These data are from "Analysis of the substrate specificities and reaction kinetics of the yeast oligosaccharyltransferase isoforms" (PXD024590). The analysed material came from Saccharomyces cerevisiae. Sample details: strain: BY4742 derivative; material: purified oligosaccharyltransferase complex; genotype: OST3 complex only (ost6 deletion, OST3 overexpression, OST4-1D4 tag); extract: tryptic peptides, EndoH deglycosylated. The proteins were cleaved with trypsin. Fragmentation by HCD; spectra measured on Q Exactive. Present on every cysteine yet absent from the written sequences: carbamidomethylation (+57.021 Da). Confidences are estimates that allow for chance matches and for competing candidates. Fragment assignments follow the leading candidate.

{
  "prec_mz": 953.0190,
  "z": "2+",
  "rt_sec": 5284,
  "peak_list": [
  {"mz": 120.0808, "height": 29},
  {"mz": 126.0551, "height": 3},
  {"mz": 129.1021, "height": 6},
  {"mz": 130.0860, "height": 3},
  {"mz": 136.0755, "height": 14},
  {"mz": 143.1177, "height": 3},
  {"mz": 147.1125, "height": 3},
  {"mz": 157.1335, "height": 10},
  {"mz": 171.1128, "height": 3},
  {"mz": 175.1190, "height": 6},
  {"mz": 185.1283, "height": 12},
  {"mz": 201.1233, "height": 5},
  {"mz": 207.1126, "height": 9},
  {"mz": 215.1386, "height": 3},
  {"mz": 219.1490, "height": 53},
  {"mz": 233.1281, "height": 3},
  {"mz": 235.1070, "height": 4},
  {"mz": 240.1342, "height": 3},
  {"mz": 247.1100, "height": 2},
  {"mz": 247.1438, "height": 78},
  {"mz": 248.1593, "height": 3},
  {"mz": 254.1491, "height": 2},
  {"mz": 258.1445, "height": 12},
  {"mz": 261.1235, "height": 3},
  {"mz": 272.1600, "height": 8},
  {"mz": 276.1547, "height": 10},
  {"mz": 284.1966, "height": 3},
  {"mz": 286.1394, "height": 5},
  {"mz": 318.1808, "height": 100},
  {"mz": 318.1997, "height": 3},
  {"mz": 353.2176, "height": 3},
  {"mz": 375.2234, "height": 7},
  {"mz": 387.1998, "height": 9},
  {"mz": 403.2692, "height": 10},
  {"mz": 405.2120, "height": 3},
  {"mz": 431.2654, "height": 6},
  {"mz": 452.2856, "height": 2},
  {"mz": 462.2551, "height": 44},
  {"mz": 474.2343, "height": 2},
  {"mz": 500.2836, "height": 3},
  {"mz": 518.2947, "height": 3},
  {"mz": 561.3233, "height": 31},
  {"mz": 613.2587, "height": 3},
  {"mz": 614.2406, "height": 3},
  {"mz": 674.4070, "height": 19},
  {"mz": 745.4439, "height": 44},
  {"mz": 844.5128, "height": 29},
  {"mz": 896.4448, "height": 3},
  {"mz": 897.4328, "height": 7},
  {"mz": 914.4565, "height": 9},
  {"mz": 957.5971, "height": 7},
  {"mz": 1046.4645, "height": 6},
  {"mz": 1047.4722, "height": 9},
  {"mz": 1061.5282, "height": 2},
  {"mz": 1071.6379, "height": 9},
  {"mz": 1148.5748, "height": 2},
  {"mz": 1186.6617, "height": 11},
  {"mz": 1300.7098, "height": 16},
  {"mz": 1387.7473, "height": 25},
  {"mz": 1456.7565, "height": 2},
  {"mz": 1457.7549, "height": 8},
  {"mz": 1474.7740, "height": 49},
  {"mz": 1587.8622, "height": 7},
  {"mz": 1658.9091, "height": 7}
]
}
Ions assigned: {"120.0808": "Imm-F", "129.1021": "y1-H2O", "130.0860": "y1-NH3", "143.1177": "internal VA-CO", "147.1125": "y1", "157.1335": "internal AL-CO", "171.1128": "internal VA", "185.1283": "internal AL", "201.1233": "internal LS", "219.1490": "a2", "247.1438": "b2", "254.1491": "internal ALS-H2O", "258.1445": "y2-H2O", "272.1600": "internal ALS", "276.1547": "y2", "284.1966": "internal VAL", "318.1808": "b3", "375.2234": "y3", "403.2692": "a4", "431.2654": "b4", "462.2551": "y4", "500.2836": "b5-H2O", "518.2947": "b5", "561.3233": "y5", "674.4070": "y6", "745.4439": "y7", "844.5128": "y8", "957.5971": "y9", "1061.5282": "b10", "1071.6379": "y10", "1186.6617": "y11", "1300.7098": "y12", "1387.7473": "y13", "1456.7565": "y14-H2O", "1457.7549": "y14-NH3", "1474.7740": "y14", "1587.8622": "y15"}
Peptide call: FVALSSNDNLVAIVSVEK - 99%
Formula: C85H141N21O28; Precursor mass error: -1.1 ppm; Bonds covered: 16 of 17; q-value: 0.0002; Species: Saccharomyces cerevisiae; Precursor neutral mass: 1904.023 Da; Stretches of unproven order: F1-V2